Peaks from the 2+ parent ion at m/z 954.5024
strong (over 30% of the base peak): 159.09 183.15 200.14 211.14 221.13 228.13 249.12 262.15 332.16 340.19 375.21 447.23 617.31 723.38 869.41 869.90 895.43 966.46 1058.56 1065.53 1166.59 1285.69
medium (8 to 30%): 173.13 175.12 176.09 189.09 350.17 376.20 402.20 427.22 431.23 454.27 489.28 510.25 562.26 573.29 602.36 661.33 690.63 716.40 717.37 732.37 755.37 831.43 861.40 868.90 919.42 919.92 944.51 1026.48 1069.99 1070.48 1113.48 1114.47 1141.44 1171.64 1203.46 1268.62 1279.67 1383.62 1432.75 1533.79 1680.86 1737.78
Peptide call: NIFTFNLNLNDILNSR
Estimated confidence: 50%
Runners-up: NIFTFNLNLNDIINSR, 50%
Identified fragments, taking the likeliest candidate: y1 (175.12), a2 (200.14), b2 (228.13), y2 (262.15), b3 (375.21), y3 (376.20), y4 (489.28), y5 (602.36), y7 (831.43), y8 (944.51), y9 (1058.56), y10 (1171.64), y11 (1285.69), y12 (1432.75), y13 (1533.79), y14 (1680.86)

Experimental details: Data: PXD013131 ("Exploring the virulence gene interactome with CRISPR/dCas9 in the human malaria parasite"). The sample originates from Plasmodium falciparum 3D7. Sample details: strain: 3D7. The digest was prepared with trypsin. The spectra come from Q Exactive HF-X, and fragmentation was by HCD.